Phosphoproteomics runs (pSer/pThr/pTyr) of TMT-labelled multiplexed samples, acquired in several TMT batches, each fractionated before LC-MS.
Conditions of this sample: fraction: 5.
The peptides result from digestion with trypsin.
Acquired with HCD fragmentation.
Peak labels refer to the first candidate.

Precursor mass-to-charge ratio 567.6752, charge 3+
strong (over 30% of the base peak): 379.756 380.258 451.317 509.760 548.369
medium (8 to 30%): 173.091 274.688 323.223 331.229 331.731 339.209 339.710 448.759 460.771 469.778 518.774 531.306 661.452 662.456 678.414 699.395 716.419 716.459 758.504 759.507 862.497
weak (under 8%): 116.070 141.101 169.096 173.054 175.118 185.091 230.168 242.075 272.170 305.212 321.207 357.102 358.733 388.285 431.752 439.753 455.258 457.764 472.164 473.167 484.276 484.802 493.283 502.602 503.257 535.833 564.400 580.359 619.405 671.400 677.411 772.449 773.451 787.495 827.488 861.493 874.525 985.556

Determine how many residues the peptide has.
Residues: 11.

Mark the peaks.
[(451.317, "y1"), (548.369, "y2"), (274.688, "y2++"), (619.405, "y3"), (716.459, "y4"), (358.733, "y4++"), (787.495, "y5"), (874.525, "y6"), (827.488, "b5"), (457.764, "b6++"), (985.556, "b7"), (493.283, "b7++"), (448.759, "b6-H2O++"), (484.276, "b7-H2O++"), (305.212, "tag ion")]

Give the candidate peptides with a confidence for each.
PEPAK(+304.21)SAPAPK(+304.21)
Posterior probability: 0.99

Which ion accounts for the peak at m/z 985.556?
That peak, m/z 985.556, is b7: the first 7 residues (PEPAKSA), charge 1+.

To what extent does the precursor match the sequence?
The calculated m/z equals 567.6779; accordingly, the error equals -4.7 ppm.